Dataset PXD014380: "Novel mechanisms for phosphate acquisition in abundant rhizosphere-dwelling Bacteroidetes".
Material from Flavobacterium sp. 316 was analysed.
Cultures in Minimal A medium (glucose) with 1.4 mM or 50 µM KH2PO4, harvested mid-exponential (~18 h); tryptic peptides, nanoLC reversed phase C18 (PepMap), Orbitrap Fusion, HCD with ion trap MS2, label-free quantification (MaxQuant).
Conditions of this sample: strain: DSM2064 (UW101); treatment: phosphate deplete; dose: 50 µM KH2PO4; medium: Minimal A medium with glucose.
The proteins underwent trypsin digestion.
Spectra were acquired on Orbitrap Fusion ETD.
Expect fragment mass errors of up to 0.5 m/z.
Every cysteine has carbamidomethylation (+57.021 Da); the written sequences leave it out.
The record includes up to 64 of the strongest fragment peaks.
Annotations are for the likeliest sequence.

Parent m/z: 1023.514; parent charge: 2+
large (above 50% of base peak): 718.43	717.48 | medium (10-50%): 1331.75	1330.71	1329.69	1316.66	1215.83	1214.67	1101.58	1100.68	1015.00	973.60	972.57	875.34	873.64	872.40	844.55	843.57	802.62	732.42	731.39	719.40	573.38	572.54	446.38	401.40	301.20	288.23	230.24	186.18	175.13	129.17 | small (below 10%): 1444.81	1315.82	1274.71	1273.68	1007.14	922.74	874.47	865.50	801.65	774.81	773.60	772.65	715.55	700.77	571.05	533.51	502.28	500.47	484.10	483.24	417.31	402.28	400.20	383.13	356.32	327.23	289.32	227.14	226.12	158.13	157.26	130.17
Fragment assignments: y1-H2O 157.26 | a2 or y1-NH3 158.13 | y1 175.13 | b2 186.18 | y2 288.23 | b3 301.20 | y3 401.40 | a5 417.31 | y4-NH3 483.24 | y4 500.47 | b6 502.28 | b8 731.39 | b8 isotope 732.42 | y15 2+ 801.65 | y8 843.57 | y8 isotope 844.55 | y17 2+ 873.64 | y9 972.57 | y10 1100.68 | y11 1214.67 | y12 1315.82
Putative peptide: NADGSGTQTNKEGGQTVIIR, confident, 99%
Theoretical neutral mass: 2045.0138 Da
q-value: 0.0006
Precursor neutral mass: 2045.013 Da